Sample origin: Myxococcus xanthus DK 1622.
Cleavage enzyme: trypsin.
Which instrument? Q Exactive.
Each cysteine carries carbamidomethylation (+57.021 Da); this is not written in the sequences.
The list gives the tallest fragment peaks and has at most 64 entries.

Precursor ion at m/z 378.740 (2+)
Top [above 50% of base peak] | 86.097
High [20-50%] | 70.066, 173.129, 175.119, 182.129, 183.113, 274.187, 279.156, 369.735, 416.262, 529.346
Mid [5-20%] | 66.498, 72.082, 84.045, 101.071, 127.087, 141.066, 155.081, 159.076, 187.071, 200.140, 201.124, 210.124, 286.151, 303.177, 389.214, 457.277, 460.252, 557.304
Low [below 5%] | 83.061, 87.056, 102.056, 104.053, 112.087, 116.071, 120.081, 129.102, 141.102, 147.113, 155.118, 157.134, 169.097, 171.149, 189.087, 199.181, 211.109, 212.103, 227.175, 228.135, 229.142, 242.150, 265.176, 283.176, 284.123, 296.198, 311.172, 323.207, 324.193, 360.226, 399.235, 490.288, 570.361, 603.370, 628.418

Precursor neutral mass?
(m/z − 1.00728) × 2 = 755.465 Da.

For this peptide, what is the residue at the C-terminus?
R, arginine.

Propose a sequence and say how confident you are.
* GAVLLQR 99%

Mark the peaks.
- 86.097: imm L/I
- 529.346: y4
- 416.262: y3
- 369.735: prec-H2O++
- 175.119: y1
- 303.177: y2
- 210.124: b3-H2O
- 200.140: a3
- 72.082: imm V
- 101.071: a2
- 286.151: y2-NH3
- 84.045: imm Q-NH3
- 199.181: int LL-CO
- 228.135: b3
- 628.418: y5
- 323.207: b4-H2O
- 399.235: y3-NH3
- 242.150: int LQ
- 227.175: int LL
- 112.087: imm R-NH3
- 265.176: y4++

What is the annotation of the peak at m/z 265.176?
Ion y4++ is the peak at m/z 265.176: the last 4 residues (LLQR), charge 2+.

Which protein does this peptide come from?
Beta-ketoacyl synthase N-terminal domain-containing protein (MXAN_2097, Q1DAJ8), residues 343 to 349.